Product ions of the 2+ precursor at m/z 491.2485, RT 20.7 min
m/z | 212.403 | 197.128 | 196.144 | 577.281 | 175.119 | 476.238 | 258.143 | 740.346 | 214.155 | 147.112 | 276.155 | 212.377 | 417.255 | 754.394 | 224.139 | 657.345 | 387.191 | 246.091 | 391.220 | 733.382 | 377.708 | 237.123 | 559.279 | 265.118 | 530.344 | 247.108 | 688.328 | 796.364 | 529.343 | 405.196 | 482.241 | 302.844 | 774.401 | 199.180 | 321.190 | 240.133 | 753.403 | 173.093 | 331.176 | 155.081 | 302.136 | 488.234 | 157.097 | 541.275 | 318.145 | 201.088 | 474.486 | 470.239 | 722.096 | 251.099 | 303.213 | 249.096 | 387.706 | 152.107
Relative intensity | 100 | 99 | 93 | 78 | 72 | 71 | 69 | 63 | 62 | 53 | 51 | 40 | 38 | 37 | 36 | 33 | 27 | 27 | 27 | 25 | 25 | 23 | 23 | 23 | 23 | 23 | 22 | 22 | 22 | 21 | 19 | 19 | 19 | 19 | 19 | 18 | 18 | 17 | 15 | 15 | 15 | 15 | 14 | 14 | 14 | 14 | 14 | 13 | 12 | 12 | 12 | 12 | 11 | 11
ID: QIYTAEEK (confidence 99%)
Modified residues: none
Calculated mass: 980.4815 Da
Error: +1.0 ppm
Protein match: Structural maintenance of chromosomes protein 5 (SMC5, Q8IY18)
Position in protein: 611-618
Measured neutral mass: 980.482 Da
Order not fixed by the main ion series: Q1-I2
What each peak is:
m/z 147.11: y1
m/z 214.16: a2
m/z 224.14: b2-H2O
m/z 258.14: y2-H2O
m/z 276.16: y2
m/z 302.14: internal TAE
m/z 387.19: y3-H2O
m/z 405.20: y3
m/z 476.24: y4
m/z 482.24: prec-H2O++
m/z 559.28: b5-H2O
m/z 577.28: y5
m/z 688.33: b6-H2O
m/z 740.35: y6

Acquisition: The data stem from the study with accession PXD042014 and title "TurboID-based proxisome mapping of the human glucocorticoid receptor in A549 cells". Sample origin: Homo sapiens. Proteolysis: trypsin. Spectra were recorded on Q Exactive HF using HCD fragmentation.